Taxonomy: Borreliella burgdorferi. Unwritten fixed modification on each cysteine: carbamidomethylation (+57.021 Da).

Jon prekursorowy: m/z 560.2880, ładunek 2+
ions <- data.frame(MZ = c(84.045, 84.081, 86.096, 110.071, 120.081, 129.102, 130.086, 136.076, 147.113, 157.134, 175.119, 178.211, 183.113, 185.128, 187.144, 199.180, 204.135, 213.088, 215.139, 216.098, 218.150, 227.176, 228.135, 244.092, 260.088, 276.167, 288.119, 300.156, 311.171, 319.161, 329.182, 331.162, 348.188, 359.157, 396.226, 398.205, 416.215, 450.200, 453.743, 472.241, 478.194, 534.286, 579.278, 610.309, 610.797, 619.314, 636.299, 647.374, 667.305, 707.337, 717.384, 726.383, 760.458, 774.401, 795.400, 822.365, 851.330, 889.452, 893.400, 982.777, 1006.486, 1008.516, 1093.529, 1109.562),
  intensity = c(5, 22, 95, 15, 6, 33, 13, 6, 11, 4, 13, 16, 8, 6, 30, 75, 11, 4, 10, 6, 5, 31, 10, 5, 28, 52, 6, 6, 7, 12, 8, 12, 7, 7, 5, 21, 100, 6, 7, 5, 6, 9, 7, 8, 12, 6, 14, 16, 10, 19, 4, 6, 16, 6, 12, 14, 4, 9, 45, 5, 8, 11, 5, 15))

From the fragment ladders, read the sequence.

The uncharged mass of the precursor at m/z 560.2880 (2+) is 1118.561 Da.

y series, reading in from the C-terminus, initial value water plus a proton (19.018):
y1 147.113: +128.095 = K
y2 204.135: +57.022 = G
y3 319.161: +115.026 = a mass that would fit D
y4 416.215: +97.054 = P
y5 579.278: +163.063 = Y
y6 636.299: +57.021 = G
y7 707.337: +71.038 = A
y8 822.365: +115.028 = D
y9 893.400: +71.035 = A
y10 1006.486: +113.086 = L/I
Subtract the last y ion from the whole peptide (MH+): 113.08 = L/I

Putting the steps together: LLADAGYP<gap 115.026>GK. This is not a full sequence. Each L may be isoleucine.

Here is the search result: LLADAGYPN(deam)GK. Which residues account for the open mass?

115.026 = N(deam) (calculated 115.027)
Total: 1118.561 Da calculated, 1118.561 Da from the precursor.

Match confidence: confident
Ions assigned: 147.113 -> y1; 204.135 -> y2; 319.161 -> y3; 416.215 -> y4; 579.278 -> y5; 636.299 -> y6; 707.337 -> y7; 822.365 -> y8; 893.400 -> y9; 1006.486 -> y10; 227.176 -> b2; 129.102 -> y1-H2O; 130.086 -> y1-NH3; 398.205 -> y4-H2O; 199.180 -> a2; 157.134 -> int(LA-CO); 185.128 -> int(LA); 213.088 -> int(PN(deam)); 244.092 -> int(DAG); 300.156 -> int(LAD); 84.081 -> immonium K-NH3; 86.096 -> immonium L/I; 136.076 -> immonium Y